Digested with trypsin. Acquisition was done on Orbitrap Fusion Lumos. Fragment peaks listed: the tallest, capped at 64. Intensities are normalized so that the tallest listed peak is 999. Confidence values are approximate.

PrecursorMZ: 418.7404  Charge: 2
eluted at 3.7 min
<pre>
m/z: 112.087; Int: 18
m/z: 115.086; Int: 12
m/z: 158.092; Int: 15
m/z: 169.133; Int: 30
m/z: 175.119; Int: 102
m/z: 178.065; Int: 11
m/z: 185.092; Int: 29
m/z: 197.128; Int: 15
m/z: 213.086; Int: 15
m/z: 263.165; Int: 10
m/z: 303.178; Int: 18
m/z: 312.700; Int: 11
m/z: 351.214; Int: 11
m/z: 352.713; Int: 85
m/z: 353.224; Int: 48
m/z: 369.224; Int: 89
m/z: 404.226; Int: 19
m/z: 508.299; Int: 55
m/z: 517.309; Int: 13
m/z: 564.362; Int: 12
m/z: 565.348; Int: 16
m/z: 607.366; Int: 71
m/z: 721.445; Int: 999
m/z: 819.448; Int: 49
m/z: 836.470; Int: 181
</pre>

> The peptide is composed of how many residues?
Residues: 7.

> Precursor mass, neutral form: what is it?
835.466 Da, i.e. (m/z − 1.00728) × 2.

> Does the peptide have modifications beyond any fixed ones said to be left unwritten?
No modification to report.

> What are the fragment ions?
175.119 y1 +R
369.224 y3 +PP
263.165 y4(2+) +R
312.700 y5(2+) +V
721.445 y6 +P
213.086 b2 +DP
158.092 y1-17
351.214 y3-18
508.299 y4-17
607.366 y5-17
352.713 y6-17(2+)
185.092 a2
836.470 parent
169.133 int(PV-28)
197.128 int(PV)
112.087 imm. R-17

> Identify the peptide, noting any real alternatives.
DPVRPPR (0.99)

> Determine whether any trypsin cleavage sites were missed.
Count: 0.

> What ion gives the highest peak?
The peak at m/z 721.445 is assigned to y6, which represents the last 6 residues (PVRPPR), charge 1+.

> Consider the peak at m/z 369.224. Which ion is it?
The peak at m/z 369.224 belongs to y3, i.e. the last 3 residues (PPR), charge 1+.

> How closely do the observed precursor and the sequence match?
The m/z calculates to 418.7405, so the error is -0.2 ppm.